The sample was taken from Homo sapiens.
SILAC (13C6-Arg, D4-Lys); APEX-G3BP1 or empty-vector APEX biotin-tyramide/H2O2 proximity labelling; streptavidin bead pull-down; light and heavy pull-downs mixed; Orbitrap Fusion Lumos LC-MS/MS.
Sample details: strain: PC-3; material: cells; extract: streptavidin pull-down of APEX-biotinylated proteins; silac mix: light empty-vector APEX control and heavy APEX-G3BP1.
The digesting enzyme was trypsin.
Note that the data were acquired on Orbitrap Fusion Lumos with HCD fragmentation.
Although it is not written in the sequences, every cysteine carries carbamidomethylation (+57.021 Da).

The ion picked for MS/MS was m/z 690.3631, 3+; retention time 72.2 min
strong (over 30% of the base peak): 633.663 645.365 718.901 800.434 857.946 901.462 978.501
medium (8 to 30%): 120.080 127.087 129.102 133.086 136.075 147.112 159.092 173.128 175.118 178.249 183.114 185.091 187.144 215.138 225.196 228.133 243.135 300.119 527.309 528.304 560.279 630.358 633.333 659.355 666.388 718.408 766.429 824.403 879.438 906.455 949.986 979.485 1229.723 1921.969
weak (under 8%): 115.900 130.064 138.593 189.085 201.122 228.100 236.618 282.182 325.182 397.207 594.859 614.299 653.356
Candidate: LGPSDYFGEIALLMNR[+10.0083]PR[+10.0083] (90%)
Modifications: a heavy SILAC label on R16 and a heavy SILAC label on R18
Backbone bonds with an ion: 8 of 17
Order not shown by the fragments: G8-R16, P17-R18
Identified fragments: 120.080 imm F | 136.075 imm Y | 185.091 int. PS | 215.138 int. EI-28 | 243.135 int. EI | 282.182 y2 | 300.119 int. PSD | 633.663 y16^3 | 645.365 y11^2 | 718.901 y12^2 | 800.434 y13^2 | 857.946 y14^2 | 901.462 y15^2 | 949.986 y16^2 | 978.501 y17^2